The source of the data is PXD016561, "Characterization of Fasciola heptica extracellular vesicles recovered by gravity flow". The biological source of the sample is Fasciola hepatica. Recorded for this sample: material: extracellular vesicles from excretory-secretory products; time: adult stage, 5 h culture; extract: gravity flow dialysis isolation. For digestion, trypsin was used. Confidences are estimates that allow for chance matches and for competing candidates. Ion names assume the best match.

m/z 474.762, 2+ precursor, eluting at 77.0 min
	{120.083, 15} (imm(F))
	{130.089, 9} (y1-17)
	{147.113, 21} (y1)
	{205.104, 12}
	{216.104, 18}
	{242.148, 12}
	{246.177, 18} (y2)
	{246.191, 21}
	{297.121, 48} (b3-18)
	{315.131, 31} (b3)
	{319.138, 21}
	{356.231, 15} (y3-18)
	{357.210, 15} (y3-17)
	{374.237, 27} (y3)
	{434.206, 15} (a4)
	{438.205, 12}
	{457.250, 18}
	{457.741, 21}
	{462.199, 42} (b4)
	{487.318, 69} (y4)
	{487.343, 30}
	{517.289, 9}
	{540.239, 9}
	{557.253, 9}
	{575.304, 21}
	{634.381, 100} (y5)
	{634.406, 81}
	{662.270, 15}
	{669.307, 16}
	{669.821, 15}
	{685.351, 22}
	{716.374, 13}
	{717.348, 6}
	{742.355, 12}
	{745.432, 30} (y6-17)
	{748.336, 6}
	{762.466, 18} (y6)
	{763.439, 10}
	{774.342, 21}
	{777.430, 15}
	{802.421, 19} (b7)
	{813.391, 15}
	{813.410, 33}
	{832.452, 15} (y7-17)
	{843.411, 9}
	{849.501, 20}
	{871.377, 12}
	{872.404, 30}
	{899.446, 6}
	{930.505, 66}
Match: [+42.0106]-GSQFLQVK (99%)
Elemental formula: C43H69N11O13 | Theoretical neutral mass: 947.5076 Da | Backbone bonds with an ion: 6 of 7 | Source protein: Aspartate aminotransferase (D915_008000, A0A4E0RKR3) | Position in protein: 2-9 | Order taken from the database: G1-S2